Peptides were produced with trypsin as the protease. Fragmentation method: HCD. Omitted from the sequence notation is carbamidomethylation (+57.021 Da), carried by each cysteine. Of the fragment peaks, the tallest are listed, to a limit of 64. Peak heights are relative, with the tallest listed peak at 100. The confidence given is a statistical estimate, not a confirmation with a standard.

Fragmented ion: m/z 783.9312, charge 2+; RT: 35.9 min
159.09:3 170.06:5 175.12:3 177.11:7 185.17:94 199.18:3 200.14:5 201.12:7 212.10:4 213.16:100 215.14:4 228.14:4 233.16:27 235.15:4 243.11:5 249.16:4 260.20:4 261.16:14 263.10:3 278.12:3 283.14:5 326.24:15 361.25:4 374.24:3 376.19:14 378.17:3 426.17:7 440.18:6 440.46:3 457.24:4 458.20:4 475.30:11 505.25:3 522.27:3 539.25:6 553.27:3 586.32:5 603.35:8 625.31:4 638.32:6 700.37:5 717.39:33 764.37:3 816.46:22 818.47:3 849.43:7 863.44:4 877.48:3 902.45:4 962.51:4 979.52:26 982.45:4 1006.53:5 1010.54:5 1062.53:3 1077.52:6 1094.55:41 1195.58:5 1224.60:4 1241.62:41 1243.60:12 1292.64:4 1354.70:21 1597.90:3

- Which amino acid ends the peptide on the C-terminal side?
  Lysine (K)

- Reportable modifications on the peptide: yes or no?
  Modifications to report: none.

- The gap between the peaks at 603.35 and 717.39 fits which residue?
  Taking the difference yields 114.04, in agreement with asparagine (N), residue mass 114.04.

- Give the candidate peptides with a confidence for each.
  LVIFDYVNQNTIK
Est. probability: 0.99

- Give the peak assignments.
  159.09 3 unassigned
170.06 5 unassigned
175.12 3 unassigned
177.11 7 unassigned
185.17 94 a2
199.18 3 unassigned
200.14 5 unassigned
201.12 7 unassigned
212.10 4 unassigned
213.16 100 b2
215.14 4 internal TI
228.14 4 unassigned
233.16 27 internal IF-CO
235.15 4 unassigned
243.11 5 internal NQ
249.16 4 unassigned
260.20 4 y2
261.16 14 internal IF
263.10 3 internal FD
278.12 3 unassigned
283.14 5 unassigned
326.24 15 b3
361.25 4 y3
374.24 3 unassigned
376.19 14 internal IFD
378.17 3 internal DYV
426.17 7 internal FDY
440.18 6 unassigned
440.46 3 unassigned
457.24 4 unassigned
458.20 4 unassigned
475.30 11 unassigned
505.25 3 unassigned
522.27 3 unassigned
539.25 6 internal IFDY
553.27 3 unassigned
586.32 5 y5-NH3
603.35 8 y5
625.31 4 unassigned
638.32 6 unassigned
700.37 5 y6-NH3
717.39 33 y6
764.37 3 unassigned
816.46 22 y7
818.47 3 unassigned
849.43 7 unassigned
863.44 4 unassigned
877.48 3 unassigned
902.45 4 unassigned
962.51 4 unassigned
979.52 26 y8
982.45 4 unassigned
1006.53 5 unassigned
1010.54 5 unassigned
1062.53 3 unassigned
1077.52 6 y9-NH3
1094.55 41 y9
1195.58 5 unassigned
1224.60 4 y10-NH3
1241.62 41 y10
1243.60 12 unassigned
1292.64 4 unassigned
1354.70 21 y11
1597.90 3 unassigned
Likely co-fragmented peptide: YIPNAFVDFAANAR (2+, m/z 784.90): y1 175.12, y7 764.37, y8 863.44, y11 1195.58, y12 1292.64